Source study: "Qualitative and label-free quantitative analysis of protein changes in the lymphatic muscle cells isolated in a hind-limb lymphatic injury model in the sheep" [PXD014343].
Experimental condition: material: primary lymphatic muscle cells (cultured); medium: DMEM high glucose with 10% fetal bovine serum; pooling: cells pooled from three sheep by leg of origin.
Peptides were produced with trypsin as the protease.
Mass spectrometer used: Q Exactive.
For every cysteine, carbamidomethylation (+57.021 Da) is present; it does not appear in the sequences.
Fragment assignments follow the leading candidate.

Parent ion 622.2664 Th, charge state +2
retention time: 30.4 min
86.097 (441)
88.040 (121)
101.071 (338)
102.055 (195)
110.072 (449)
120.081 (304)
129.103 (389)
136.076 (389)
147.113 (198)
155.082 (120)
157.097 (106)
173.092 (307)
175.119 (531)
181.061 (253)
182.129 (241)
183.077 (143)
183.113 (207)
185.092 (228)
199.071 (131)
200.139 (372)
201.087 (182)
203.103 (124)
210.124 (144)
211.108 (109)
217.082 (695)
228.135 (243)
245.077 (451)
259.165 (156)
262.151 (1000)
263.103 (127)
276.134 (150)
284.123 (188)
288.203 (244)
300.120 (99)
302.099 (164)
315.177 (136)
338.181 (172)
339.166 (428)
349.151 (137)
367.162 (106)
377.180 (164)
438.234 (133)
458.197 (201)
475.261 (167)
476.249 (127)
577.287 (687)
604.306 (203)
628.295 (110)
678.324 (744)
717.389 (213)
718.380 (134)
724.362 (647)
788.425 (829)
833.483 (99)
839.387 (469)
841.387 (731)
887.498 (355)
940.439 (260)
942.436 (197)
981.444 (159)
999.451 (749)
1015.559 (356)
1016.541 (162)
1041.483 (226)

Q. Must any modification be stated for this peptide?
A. No, none to report.

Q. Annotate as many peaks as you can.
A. 86.097 is Imm-L/I; 88.040 is a1; 102.055 is Imm-E; 136.076 is Imm-Y; 175.119 is y1; 217.082 is a2; 245.077 is b2; 288.203 is y2; 302.099 is b3; 678.324 is y5; 841.387 is y6; 942.436 is y7; 981.444 is y8-H2O; 999.451 is y8

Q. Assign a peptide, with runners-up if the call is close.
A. DEGTYTCELR, probability 99%
Apparently also in the isolation window: QVQVALETAQR (2+), giving 228.135 is b2; 475.261 is y4; 604.306 is y5; 717.389 is y6; 788.425 is y7; 887.498 is y8; 1015.559 is y9